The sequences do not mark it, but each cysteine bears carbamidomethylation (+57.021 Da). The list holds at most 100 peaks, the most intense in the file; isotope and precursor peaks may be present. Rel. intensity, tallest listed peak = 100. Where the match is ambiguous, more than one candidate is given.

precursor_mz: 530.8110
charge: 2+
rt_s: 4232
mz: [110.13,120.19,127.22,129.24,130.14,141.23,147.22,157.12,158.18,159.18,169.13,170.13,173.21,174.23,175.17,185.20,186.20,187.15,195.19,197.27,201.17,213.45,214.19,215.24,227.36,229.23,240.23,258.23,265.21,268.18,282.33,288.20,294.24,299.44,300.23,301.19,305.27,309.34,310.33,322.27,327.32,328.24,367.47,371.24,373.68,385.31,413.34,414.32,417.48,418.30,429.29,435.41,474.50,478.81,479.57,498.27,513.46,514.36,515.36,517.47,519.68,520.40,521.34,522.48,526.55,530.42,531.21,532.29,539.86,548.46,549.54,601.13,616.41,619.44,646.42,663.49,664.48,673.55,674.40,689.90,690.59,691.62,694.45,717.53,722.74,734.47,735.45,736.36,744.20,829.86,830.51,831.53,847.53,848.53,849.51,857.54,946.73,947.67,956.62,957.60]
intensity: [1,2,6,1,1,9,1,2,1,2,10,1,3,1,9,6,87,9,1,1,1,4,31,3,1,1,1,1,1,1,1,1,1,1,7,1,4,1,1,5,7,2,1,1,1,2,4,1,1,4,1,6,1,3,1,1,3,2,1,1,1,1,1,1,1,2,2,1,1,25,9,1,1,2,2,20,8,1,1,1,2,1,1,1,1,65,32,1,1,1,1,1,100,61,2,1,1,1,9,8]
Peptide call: NVIADILFR (prob. 99%)
PTMs: none | Molecular formula: C49H81N13O13 | Error: -0.2 ppm | Explained intensity: 75% | Protein: Cytochrome P450 2E1 (CYP2E1, P05181) | Species: Homo sapiens
Assigned peaks: imm F = 120.19, y1-H2O+ = 157.12, y1+ = 175.17, a2+ = 186.20, b2+ = 214.19, y2-NH3+ = 305.27, y2+ = 322.27, b3+ = 327.32, y3-NH3+ = 418.30, y3+ = 435.41, b5+ = 513.46, y4+ = 548.46, y4+ iso1 = 549.54, y5+ = 663.49, y5+ iso1 = 664.48, y6+ = 734.47, y6+ iso1 = 735.45, y7+ = 847.53, y7+ iso1 = 848.53

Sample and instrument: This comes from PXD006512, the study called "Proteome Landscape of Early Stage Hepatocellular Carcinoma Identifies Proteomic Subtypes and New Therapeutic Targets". This one is from Homo sapiens. Digest: trypsin. Instrument: Orbitrap Fusion; fragmentation: HCD. Fragment m/z values are accurate only to about 0.5.